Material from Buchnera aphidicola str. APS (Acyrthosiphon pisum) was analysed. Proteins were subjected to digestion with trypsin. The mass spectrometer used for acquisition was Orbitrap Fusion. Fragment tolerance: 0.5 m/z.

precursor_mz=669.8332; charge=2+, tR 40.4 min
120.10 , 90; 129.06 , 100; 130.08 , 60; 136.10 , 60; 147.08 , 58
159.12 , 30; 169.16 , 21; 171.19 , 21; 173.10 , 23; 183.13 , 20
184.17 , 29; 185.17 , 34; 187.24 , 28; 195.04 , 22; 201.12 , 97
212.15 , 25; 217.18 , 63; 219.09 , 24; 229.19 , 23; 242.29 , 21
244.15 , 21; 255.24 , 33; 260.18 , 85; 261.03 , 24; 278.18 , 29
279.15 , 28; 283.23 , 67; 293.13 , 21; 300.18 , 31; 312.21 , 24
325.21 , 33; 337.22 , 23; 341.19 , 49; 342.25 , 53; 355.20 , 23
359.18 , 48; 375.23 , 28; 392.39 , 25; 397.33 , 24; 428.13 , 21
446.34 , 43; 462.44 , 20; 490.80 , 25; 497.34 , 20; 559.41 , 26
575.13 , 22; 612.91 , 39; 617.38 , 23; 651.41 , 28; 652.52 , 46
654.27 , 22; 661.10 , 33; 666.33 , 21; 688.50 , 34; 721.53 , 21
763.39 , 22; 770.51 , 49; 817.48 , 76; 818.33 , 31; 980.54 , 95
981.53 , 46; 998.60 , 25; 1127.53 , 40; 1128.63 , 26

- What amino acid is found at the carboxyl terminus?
  Lysine, written K.

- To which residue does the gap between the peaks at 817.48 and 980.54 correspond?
  The interval measures 163.06 and matches tyrosine (Y), residue mass 163.06.

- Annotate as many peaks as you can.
  147.08 -> y1 +K | 260.18 -> y2 +I | 375.23 -> y3 +D | 446.34 -> y4 +A | 559.41 -> y5 +I | 688.50 -> y6 +E | 817.48 -> y7 +E | 980.54 -> y8 +Y | 490.80 -> y8^2+ | 1127.53 -> y9 +F | 612.91 -> y10^2+ +P | 212.15 -> b2 +NP | 359.18 -> b3 +F | 651.41 -> b5 +YE | 129.06 -> y1-H2O | 242.29 -> y2-H2O | 195.04 -> b2-NH3 | 341.19 -> b3-H2O | 342.25 -> b3-NH3 | 763.39 -> b6-NH3 | 184.17 -> a2 | 661.10 -> prec-H2O^2+ | 120.10 -> F immonium | 136.10 -> Y immonium | 818.33 -> y7 isotope | 981.53 -> y8 isotope | 1128.63 -> y9 isotope

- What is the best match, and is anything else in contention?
  1. NPFYEEIADIK	99%

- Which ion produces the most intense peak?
  The ion observed at m/z 129.06 is y1-H2O. It represents the last residue (K), charge 1+ after loss of water.

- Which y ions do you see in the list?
  y1, y2, y3, y4, y5, y6, y7, y8, y9 and y10.